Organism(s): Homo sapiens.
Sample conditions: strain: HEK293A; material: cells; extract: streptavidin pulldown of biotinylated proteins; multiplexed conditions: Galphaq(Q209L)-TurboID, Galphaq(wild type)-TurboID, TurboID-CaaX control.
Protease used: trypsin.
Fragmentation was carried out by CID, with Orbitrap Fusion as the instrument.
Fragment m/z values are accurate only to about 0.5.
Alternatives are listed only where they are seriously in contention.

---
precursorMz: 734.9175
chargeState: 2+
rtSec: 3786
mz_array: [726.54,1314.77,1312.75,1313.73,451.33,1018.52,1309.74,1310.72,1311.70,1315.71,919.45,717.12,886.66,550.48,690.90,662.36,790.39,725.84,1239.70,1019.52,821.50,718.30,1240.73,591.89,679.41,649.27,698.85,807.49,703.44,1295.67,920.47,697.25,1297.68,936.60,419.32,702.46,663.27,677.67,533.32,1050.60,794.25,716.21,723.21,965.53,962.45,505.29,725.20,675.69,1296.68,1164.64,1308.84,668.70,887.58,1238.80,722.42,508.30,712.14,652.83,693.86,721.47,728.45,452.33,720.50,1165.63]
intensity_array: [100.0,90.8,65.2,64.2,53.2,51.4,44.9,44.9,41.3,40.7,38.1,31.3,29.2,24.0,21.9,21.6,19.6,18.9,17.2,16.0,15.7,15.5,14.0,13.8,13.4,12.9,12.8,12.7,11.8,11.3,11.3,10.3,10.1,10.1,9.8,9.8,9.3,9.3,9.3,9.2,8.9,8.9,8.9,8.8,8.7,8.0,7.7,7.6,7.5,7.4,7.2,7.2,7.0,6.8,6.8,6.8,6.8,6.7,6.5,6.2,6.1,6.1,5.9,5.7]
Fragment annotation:
451.33	y1
1018.52	b6
919.45	b5
550.48	y2
662.36	b3
790.39	b4
725.84	parent-H2O^2
1019.52	b6 M+1
679.41	y3
807.49	y4
920.47	b5 M+1
936.60	y5
419.32	b1
663.27	b3 M+1
533.32	b2
1050.60	y6
505.29	a2
452.33	y1 M+1
Peptide: (+304.21)-NNEQEVK(+304.21), probability 0.99
Modified residues: a TMTpro tag on the N-terminus and a TMTpro tag on K7
Mass error: +1.8 ppm
Intensity explained: 28%
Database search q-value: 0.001
Protein: Ral GTPase-activating protein subunit beta (RALGAPB, Q86X10)
Location: 875-881
Observed mass: 1467.820 Da
Order taken from the database: none